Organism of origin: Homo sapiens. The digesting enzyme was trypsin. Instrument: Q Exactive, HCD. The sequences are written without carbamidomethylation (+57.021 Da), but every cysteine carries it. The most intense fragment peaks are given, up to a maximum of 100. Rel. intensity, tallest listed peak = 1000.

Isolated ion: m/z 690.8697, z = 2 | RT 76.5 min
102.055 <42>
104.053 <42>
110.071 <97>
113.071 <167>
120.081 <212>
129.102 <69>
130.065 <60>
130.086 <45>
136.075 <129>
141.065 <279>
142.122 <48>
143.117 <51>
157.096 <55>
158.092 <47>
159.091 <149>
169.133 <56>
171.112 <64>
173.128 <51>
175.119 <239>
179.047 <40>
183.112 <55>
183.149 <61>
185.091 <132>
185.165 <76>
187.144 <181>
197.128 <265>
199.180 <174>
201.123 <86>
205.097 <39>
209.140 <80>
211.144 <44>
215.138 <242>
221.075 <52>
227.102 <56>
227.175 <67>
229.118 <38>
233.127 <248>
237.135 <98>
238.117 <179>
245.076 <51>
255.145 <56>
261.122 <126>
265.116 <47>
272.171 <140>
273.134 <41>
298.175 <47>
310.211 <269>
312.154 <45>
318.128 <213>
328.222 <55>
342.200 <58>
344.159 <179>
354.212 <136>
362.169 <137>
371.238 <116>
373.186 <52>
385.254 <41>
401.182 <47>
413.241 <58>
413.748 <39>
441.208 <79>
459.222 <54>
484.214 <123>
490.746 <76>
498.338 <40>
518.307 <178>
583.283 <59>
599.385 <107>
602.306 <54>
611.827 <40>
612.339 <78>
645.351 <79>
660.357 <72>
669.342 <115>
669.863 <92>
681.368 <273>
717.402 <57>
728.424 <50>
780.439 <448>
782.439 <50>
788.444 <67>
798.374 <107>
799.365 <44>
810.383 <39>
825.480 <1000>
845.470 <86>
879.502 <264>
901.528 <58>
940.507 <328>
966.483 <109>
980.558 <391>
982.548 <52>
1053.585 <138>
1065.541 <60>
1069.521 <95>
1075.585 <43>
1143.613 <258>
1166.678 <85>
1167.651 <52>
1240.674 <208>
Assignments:
| m/z | ion |
|---|---|
| 175.119 | y1 +R |
| 371.238 | y3 +PV |
| 518.307 | y4 +F |
| 681.368 | y5 +Y |
| 780.439 | y6 +V |
| 879.502 | y7 +V |
| 980.558 | y8 +T |
| 1143.613 | y9 +Y |
| 1240.674 | y10 +P |
| 141.065 | b1 +(carb)-P |
| 238.117 | b2 +P |
| 401.182 | b3 +Y |
| 158.092 | y1-17 |
| 354.212 | y3-17 |
| 611.827 | y10-18(2+) |
| 484.214 | b4-18 |
| 583.283 | b5-18 |
| 113.071 | a1 |
| 373.186 | a3 |
| 344.159 | int(PYT-18) |
| 362.169 | int(PYT) |
| 120.081 | imm. F |
| 136.075 | imm. Y |
Call: (carb)-PPYTVVYFPVR - 0.85
Mods: carbamylation on the N-terminus
Elemental formula: C68H97N15O16
Mass error: +0.8 ppm
Protein match: Glutathione S-transferase P (GSTP1, P09211)
Taxon: Homo sapiens
Observed mass: 1379.725 Da
Stretches of unproven order: P9-V10